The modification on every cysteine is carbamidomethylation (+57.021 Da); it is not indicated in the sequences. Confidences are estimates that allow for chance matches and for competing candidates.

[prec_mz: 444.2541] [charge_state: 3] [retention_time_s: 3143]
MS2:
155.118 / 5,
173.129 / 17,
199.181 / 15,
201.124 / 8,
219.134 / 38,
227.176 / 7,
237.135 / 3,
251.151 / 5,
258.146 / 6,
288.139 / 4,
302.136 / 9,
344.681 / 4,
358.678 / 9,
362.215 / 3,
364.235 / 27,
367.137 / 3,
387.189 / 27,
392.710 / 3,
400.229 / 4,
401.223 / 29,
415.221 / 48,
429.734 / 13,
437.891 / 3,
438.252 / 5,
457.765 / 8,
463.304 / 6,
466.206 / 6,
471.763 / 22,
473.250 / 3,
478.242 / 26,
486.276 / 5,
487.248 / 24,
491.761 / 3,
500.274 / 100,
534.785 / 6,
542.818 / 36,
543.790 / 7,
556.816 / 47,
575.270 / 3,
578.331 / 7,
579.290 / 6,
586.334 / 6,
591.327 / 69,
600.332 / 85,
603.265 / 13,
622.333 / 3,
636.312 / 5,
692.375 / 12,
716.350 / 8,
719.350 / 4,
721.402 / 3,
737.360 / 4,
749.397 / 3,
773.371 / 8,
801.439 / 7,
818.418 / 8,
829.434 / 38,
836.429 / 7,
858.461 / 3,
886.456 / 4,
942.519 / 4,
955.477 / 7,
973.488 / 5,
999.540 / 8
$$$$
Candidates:
* ILHVDNHIGISI: 0.99
Mods: none
Formula: C60H99N17O17
Monoisotopic mass: 1329.7405 Da
Explained intensity: 63%
Cleavages seen: 10 of 11
Protein: Proteasome subunit alpha type-1 (PSMA1, P25786)
Species: Homo sapiens
Ions assigned: 199.181 = a(2), 201.124 = y(2)-H2O, 219.134 = y(2), 227.176 = b(2), 237.135 = internal HV, 251.151 = internal LH, 258.146 = internal GIS, 364.235 = b(3), 367.137 = internal DNH, 415.221 = b(7)^2, 438.252 = precursor-H2O^3, 463.304 = b(4), 466.206 = internal HVDN, 471.763 = b(8)^2, 491.761 = b(9)-NH3^2, 500.274 = b(9)^2, 543.790 = y(10)-H2O^2, 556.816 = b(10)^2, 578.331 = b(5), 591.327 = b(11)-H2O^2, 600.332 = b(11)^2, 692.375 = b(6), 801.439 = a(7), 829.434 = b(7), 942.519 = b(8), 999.540 = b(9)

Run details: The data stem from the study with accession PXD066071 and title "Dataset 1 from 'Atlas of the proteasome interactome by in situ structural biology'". Sample organism: Homo sapiens. Cells crosslinked with SDA and UV, streptavidin pull-down, TEV elution, digestion; peptides fractionated by size exclusion (Superdex 30) then SCX; Orbitrap Eclipse, BoxCar acquisition, optional FAIMS. Sample conditions: treatment: in situ SDA crosslinking with UV; fraction: SEC fraction 9. Digestion enzyme: trypsin. MS/MS acquired on Orbitrap Eclipse.